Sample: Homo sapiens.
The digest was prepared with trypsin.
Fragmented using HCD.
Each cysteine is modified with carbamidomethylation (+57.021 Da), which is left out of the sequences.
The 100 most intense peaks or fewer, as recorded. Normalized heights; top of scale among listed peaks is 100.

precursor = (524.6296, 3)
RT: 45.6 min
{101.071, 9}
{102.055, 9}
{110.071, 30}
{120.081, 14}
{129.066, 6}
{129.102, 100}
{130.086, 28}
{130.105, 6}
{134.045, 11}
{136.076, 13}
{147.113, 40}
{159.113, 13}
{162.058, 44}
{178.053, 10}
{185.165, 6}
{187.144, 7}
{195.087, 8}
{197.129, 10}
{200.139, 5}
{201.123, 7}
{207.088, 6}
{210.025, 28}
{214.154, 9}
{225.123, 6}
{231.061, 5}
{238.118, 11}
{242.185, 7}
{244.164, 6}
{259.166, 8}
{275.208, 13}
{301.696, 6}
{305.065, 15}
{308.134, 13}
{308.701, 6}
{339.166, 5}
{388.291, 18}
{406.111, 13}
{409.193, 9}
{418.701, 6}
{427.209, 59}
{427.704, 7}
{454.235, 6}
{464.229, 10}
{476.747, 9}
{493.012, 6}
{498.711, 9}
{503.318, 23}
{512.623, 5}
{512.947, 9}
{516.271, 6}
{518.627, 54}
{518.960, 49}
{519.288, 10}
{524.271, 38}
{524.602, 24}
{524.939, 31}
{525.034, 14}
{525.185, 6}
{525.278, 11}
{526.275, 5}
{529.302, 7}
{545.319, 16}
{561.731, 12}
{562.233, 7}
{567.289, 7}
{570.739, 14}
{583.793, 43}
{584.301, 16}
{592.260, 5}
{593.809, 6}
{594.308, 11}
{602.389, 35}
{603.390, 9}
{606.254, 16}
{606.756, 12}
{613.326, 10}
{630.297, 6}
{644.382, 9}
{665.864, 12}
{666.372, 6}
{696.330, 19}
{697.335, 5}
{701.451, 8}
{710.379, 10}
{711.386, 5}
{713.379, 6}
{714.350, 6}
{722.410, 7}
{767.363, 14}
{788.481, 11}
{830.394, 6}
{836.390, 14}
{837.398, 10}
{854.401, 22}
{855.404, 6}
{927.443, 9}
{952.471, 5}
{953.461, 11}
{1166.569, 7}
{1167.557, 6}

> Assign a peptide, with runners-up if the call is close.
{"QLERGEASVVDLKK": "99%"}

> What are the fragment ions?
101.071 [a1], 102.055 [E immonium], 129.102 [y1-18], 130.086 [y1-17], 130.105 [y1-18+i], 147.113 [y1], 214.154 [a2], 225.123 [b2-17], 242.185 [int. LK], 275.208 [y2], 301.696 [y5^2], 388.291 [y3], 427.209 [b8-18^2], 427.704 [b8-17^2], 476.747 [b9-18^2], 503.318 [y4], 518.627 [parent-18^3], 518.960 [parent-18^3+i], 526.275 [b10-18^2], 567.289 [b5-17], 583.793 [b11-18^2], 602.389 [y5], 603.390 [y5+i], 665.864 [y12^2], 666.372 [y12^2+i], 696.330 [b6-17], 697.335 [b6-17+i], 701.451 [y6], 713.379 [b13^2], 722.410 [y13^2], 767.363 [b7-17], 788.481 [y7], 854.401 [b8-17], 855.404 [b8-17+i], 953.461 [b9-17], 1166.569 [b11-18], 1167.557 [b11-17]